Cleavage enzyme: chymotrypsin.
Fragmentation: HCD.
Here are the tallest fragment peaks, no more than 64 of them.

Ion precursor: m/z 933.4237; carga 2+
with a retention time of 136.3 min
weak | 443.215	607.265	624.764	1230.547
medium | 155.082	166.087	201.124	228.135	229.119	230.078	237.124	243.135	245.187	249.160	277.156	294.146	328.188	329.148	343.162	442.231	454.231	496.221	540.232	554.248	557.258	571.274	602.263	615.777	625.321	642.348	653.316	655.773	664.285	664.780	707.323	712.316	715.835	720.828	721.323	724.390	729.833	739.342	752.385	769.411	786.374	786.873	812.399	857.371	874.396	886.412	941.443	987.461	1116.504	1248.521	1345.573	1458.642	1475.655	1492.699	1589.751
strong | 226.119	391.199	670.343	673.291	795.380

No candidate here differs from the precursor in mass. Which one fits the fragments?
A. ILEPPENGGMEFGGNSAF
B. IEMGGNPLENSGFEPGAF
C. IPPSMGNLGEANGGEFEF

B
b and y ions matched to peaks: 2 for A, 9 for B and 1 for C.

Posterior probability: 99%
Marked peaks: 166.087 (y1+); 226.119 (internal PGA); 237.124 (y2+); 243.135 (b2+); 294.146 (y3+); 391.199 (y4+); 454.231 (internal NPLE); 602.263 (b6+); 795.380 (b8-NH3+); 812.399 (b8+); 941.443 (b9+); 1475.655 (b14+)